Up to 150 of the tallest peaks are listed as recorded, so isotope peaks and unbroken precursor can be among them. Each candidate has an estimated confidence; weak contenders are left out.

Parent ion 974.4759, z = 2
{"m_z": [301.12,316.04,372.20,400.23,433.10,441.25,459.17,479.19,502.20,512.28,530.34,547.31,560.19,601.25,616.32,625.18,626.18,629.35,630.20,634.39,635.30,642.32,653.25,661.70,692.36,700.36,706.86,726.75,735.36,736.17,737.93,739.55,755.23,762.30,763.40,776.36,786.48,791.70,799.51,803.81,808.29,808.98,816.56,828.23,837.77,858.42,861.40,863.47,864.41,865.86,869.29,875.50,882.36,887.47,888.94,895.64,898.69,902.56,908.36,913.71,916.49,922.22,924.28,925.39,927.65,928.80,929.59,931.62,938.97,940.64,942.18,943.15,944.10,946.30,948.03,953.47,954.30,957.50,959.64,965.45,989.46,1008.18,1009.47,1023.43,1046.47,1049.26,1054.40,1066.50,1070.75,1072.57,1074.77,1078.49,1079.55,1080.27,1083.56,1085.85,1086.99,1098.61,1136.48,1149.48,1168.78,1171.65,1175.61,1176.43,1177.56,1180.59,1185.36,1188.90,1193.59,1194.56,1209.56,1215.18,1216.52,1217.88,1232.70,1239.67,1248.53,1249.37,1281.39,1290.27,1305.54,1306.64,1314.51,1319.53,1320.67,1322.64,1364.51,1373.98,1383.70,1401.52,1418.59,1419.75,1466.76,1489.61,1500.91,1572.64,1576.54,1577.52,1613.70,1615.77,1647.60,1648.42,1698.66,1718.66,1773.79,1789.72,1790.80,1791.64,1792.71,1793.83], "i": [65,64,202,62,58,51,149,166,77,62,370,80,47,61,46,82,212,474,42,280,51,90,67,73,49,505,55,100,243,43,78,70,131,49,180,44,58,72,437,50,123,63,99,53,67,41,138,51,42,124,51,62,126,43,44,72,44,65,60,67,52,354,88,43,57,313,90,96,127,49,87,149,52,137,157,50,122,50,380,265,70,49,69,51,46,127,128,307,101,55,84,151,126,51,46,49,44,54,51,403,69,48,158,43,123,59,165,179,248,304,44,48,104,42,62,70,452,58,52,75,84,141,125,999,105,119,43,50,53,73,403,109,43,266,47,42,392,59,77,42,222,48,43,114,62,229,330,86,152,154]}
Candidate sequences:
1) [+229.1629]-AASAVAVC[+57.0215]SFLC[+57.0215]FC[+57.0215]R	0.99
Mods: a TMT 6/10/11-plex tag on the N-terminus, carbamidomethylation on C8, carbamidomethylation on C12 and carbamidomethylation on C14
Elemental formula: C81[13C]4H135N22[15N]O23S3
Calculated mass: 1946.9368 Da
Precursor mass error: +0.2 ppm
Matched intensity: 42%
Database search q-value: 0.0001
Protein: Cyclin-G-associated kinase (GAK, O14976)
Fragment assignments:
y4: 642.32
y5 +L: 755.23
y7 +SF: 989.46
y8 +C[+57.0215]: 1149.48
y9 +V: 1248.53
y10 +A: 1319.53
y11 +V: 1418.59
y12 +A: 1489.61
y13 +S: 1576.54
y14 +A: 1647.60
b1 +[+229.1629]-A: 301.12
b2 +A: 372.20
b3 +S: 459.17
b4 +A: 530.34
b5 +V: 629.35
b6 +A: 700.36
b7 +V: 799.51
b8 +C[+57.0215]: 959.64
b9 +S: 1046.47
b10 +F: 1193.59
b11 +L: 1306.64
b12 +C[+57.0215]: 1466.76
b13 +F: 1613.70
b14 +C[+57.0215]: 1773.79
y4-NH3: 625.18
b3-H2O: 441.25
b4-H2O: 512.28
b10-H2O: 1175.61
a4: 502.20
precursor-H2O²⁺: 965.45
b5 iso1: 630.20
b10-H2O iso1: 1176.43
y9 iso1: 1249.37
y10 iso1: 1320.67
y11 iso1: 1419.75
y13 iso1: 1577.52
y14 iso1: 1648.42

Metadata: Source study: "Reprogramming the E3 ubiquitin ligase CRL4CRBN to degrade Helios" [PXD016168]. Taxon: Homo sapiens. Experimental condition: run type: fraction series; strain: Jurkat; material: cells; health: T-cell acute lymphoblastic leukemia cell line; time: 4 hours; tmt channels: vehicle (DMSO) x3, ALV1 1 µM, ALV2 1 µM; fraction: 6. Enzyme: trypsin. Fragmentation by CID; spectra measured on Orbitrap Fusion Lumos. Fragment m/z values are accurate only to about 0.5.